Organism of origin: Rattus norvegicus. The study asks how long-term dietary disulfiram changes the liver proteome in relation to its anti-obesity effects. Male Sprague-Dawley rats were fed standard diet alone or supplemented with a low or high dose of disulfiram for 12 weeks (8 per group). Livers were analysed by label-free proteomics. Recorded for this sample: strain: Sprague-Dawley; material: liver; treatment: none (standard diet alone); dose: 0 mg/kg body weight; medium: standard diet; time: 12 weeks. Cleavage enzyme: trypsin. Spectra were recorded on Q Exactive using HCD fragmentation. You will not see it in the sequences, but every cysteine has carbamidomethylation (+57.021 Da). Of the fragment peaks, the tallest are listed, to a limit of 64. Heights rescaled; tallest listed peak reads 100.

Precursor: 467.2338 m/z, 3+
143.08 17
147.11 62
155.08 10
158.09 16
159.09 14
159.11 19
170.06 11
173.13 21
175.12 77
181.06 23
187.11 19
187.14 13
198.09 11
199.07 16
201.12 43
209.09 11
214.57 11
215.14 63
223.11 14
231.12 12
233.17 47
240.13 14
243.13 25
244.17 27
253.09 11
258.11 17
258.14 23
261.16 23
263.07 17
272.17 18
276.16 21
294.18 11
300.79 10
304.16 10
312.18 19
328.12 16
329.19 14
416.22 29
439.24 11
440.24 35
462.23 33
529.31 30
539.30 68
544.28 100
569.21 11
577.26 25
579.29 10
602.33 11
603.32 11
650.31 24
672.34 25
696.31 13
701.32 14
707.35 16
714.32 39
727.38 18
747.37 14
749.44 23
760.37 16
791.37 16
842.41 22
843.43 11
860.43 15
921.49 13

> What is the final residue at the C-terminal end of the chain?
K, that is, lysine.

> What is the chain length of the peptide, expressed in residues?
Peptide length = 11 residues.

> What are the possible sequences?
- LEDTVKHDWEK: 99%

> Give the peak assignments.
a(2) (215.14) | y(1) (147.11) | y(5) (714.32) | y(3) (462.23) | b(2) (243.13) | y(4) (577.26) | y(2)-18 (258.14) | y(6) (842.41) | y(2) (276.16) | immonium W (159.09) | y(3)-17^2 (223.11) | y(5)-18 (696.31) | y(9)^2 (579.29)

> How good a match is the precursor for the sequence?
The calculated value is m/z 467.2333, and the resulting error is +1.2 ppm.

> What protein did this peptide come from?
Thioredoxin reductase 1, cytoplasmic (Txnrd1, O89049), residues 90 to 100.

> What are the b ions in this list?
b2.

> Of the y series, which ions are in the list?
y1, y2, y3, y4, y5, y6 and y9.